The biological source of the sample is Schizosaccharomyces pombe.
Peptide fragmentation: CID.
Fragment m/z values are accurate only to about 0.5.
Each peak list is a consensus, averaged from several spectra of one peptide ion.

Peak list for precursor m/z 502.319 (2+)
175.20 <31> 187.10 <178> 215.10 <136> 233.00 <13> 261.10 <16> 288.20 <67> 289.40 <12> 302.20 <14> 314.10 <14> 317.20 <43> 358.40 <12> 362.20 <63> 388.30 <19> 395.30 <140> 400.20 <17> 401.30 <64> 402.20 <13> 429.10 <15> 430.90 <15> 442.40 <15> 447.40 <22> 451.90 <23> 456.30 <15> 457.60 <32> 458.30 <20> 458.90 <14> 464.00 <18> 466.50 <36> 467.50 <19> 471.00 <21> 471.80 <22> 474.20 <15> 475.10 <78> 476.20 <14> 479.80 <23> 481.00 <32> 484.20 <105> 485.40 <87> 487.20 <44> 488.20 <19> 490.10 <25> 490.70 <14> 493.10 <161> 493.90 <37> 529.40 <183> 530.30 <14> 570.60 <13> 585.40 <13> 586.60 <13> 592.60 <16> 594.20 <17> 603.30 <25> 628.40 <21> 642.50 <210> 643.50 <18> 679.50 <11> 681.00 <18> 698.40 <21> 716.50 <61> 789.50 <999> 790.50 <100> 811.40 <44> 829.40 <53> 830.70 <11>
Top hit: TLFIQLLR
Conf.: 99%
Mods: none | Molecular formula: C48H82N12O11 | Matched intensity: 74% | Backbone bonds with an ion: 7 of 7 | Protein match: GTPase-activating protein (gap1, P33277) | Order taken from the database: none
Assignments: y(1) (175.20); a(2) (187.10); b(2) (215.10); y(2) (288.20); b(3) (362.20); y(6)²⁺ (395.30); y(3) (401.30); y(3)+i (402.20); y(7)²⁺ (451.90); b(4) (475.10); b(4)+i (476.20); prec-H2O²⁺ (493.10); y(4) (529.40); y(4)+i (530.30); b(5) (603.30); y(5) (642.50); y(5)+i (643.50); b(6)-H2O (698.40); b(6) (716.50); y(6) (789.50); y(6)+i (790.50); b(7)-H2O (811.40); b(7) (829.40)